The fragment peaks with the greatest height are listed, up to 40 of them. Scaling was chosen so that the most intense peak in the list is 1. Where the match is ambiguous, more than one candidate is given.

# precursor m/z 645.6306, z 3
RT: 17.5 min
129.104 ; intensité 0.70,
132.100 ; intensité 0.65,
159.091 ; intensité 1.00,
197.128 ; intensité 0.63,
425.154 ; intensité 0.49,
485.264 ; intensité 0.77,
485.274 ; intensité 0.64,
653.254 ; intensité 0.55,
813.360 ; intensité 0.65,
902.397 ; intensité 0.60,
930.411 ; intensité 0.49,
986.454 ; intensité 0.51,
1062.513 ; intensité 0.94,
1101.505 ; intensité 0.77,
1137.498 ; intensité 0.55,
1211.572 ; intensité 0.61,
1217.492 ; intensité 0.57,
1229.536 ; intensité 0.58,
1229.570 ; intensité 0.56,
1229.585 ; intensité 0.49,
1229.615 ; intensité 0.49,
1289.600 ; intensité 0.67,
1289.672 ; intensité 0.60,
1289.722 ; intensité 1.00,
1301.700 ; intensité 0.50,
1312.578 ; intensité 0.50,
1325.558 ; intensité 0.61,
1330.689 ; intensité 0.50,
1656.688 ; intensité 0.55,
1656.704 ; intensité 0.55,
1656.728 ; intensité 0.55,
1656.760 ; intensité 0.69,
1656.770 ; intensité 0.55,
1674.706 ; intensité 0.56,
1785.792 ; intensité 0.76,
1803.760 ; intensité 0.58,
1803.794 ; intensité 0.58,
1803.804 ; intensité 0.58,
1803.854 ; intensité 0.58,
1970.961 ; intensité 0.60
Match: LTWQRDGEDQTQDTEL (90%)
PTMs: none | Theoretical neutral mass: 1933.8654 Da | Precursor mass error: +2.4 ppm | Matched intensity: 31% | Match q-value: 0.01 | Residues whose order the peaks leave open: L1-E8, T11-T14
Assignments: {"y1": 132.10, "imm W": 159.09, "b2-H2O": 197.13, "b15++": 902.40, "b8": 986.45, "b9": 1101.51, "b10": 1229.57, "b11-H2O": 1312.58, "b14-H2O": 1656.73, "b14": 1674.71, "b15-H2O": 1785.79, "b15": 1803.79}

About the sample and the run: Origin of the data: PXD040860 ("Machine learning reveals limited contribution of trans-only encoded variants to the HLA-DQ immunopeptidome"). Sample origin: Homo sapiens. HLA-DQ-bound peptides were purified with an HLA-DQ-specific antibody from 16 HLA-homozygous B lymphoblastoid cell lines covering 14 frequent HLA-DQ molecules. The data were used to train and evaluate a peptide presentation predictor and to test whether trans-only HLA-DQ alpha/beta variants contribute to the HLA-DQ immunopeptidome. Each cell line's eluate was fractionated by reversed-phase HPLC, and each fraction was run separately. The sample: run type: fraction series; strain: IHW09023; material: HLA-homozygous B lymphoblastoid cells; medium: RPMI with 15% fetal bovine serum and sodium pyruvate; extract: HLA-DQ-bound peptides (SPVL3 antibody affinity eluate); fraction: RP-HPLC fraction 20. Data were acquired on peptides that had not been treated with a protease. Spectrometer: TripleTOF 5600.